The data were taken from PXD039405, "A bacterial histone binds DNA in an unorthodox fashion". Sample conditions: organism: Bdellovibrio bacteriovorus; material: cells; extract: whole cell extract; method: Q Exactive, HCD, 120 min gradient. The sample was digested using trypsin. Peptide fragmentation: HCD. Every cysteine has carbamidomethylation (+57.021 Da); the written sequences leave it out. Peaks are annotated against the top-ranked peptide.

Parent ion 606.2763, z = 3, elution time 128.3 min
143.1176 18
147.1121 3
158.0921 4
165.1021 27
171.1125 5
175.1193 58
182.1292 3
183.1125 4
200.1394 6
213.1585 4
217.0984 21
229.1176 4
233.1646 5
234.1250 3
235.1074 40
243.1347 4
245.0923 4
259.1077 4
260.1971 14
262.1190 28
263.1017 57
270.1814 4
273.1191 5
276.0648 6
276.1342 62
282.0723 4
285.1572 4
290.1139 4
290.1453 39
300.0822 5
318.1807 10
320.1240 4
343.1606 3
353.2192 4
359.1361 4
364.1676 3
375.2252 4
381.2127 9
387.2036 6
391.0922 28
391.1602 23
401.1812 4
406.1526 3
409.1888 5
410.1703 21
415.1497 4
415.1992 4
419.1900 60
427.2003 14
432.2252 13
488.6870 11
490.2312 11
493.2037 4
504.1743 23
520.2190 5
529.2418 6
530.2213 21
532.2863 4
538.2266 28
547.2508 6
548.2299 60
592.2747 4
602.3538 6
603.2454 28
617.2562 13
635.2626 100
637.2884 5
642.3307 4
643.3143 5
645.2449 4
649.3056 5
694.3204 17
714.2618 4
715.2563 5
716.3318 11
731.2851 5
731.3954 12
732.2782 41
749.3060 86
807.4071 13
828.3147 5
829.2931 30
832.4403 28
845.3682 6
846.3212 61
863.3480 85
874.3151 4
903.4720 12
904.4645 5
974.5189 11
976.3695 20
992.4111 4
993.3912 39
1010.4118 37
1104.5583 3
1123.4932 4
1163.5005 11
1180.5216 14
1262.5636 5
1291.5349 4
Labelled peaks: 175.1193: y1 +R, 290.1453: y2 +D, 419.1900: y3 +E, 548.2299: y4 +E, 635.2626: y5 +S, 749.3060: y6 +N, 863.3480: y7 +N, 1010.4118: y8 +F, 1123.4932: y9 +L, 1180.5216: y10 +G, 263.1017: b2 +FD, 410.1703: b3 +F, 538.2266: b4 +Q, 637.2884: b5 +V, 694.3204: b6 +G, 807.4071: b7 +L, 158.0921: y1-NH3, 273.1191: y2-NH3, 401.1812: y3-H2O, 530.2213: y4-H2O, 617.2562: y5-H2O, 731.2851: y6-H2O, 732.2782: y6-NH3, 846.3212: y7-NH3, 992.4111: y8-H2O, 993.3912: y8-NH3, 1163.5005: y10-NH3, 1262.5636: y11-NH3, 245.0923: b2-H2O, 520.2190: b4-H2O, 235.1074: a2, 143.1176: internal-GL-CO, 171.1125: internal-GL, 234.1250: internal-FN-CO, 262.1190: internal-FN, 270.1814: internal-VGL, 276.1342: internal-FQ, 285.1572: internal-QVG, 318.1807: internal-GLF, 391.1602: internal-DFQ, 432.2252: internal-FQVG, 490.2312: internal-DFQV
Assignment: FDFQVGLFNNSEEDR
ID confidence: 0.99
PTMs: none
Intensity explained: 70%
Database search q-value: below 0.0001
Source protein: Flagellin (fliC5, Q6H8R3)
Residues: 145-159
Taxon: Bdellovibrio bacteriovorus
Observed mass: 1815.807 Da
Probably mixed in: DCDIVIEAATENIDLK (3+), giving 147.1121: y1, 260.1971: y2, 276.0648: b2, 375.2252: y3, 391.0922: b3, 504.1743: b4, 602.3538: y5, 603.2454: b5, 716.3318: b6, 731.3954: y6, 832.4403: y7, 845.3682: b7, 903.4720: y8, 974.5189: y9